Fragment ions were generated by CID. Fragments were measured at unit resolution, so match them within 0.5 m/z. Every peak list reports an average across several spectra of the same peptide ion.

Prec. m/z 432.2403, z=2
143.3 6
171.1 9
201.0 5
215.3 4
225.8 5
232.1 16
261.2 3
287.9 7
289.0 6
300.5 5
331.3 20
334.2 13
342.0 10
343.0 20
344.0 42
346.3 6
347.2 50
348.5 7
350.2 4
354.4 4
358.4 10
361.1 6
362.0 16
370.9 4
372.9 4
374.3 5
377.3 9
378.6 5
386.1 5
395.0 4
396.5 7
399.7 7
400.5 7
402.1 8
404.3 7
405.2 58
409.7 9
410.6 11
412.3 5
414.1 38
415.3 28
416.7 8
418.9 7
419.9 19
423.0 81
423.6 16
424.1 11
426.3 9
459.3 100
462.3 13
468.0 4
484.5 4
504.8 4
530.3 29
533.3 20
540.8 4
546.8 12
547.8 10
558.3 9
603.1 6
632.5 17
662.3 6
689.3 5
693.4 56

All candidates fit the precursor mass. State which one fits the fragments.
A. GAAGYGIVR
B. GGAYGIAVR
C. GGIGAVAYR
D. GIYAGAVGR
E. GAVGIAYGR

Candidate D. Matching the b and y ions to the spectrum gives 2 for A, 1 for B, 2 for C, 14 for D and 4 for E.

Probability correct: 99%
Identified fragments:
171.1	b2
232.1	y2
331.3	y3
334.2	b3
347.2	y7++
405.2	b4
423.0	parent-H2O++
459.3	y5
462.3	b5
530.3	y6
533.3	b6
632.5	b7
689.3	b8
693.4	y7